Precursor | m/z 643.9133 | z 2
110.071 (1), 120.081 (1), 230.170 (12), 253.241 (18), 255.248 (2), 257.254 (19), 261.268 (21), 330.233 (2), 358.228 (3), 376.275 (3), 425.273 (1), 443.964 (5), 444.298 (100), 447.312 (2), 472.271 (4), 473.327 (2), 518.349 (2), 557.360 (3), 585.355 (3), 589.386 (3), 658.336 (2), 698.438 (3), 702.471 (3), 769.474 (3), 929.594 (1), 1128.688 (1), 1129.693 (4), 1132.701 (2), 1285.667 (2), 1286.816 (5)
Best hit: [TMT6plex]-QNIIAAAK[TMT6plex]
Estimated probability: 99%
Other candidates: -
Formula: C52[13C]8H105N13[15N]2O15
Monoisotopic mass: 1285.8124 Da
Mass error: -0.2 ppm
Matched intensity: 23%
Bonds covered: 7 of 7
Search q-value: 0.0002
Taxon: Mytilus galloprovincialis
Stretches of unproven order: none
Ion assignments: 230.17 intact tag | 330.23 a1 | 358.23 b1 | 376.28 y1 | 447.31 y2 | 472.27 b2 | 518.35 y3 | 557.36 a3 | 585.36 b3 | 589.39 y4 | 698.44 b4 | 702.47 y5 | 769.47 b5 | 929.59 y7 | 1286.82 precursor

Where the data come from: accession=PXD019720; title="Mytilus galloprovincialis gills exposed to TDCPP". Source species: Mytilus galloprovincialis. Gill proteins extracted in urea/thiourea/CHAPS, pooled (4 gills), acetone-precipitated, reduced, alkylated, trypsin-digested, TMT6plex-labelled, high-pH reversed-phase fractionated (8 fractions); nanoLC-MS/MS on an LTQ Orbitrap Elite. Recorded for this sample: run type: fraction series; material: gills; mixed conditions: control, solvent control (acetone) and TDCPP 10 µg/L at 7 and 28 days; extract: high pH reversed-phase peptide fraction; fraction: fraction 7. The sample was digested using trypsin. Instrument = LTQ Orbitrap Elite.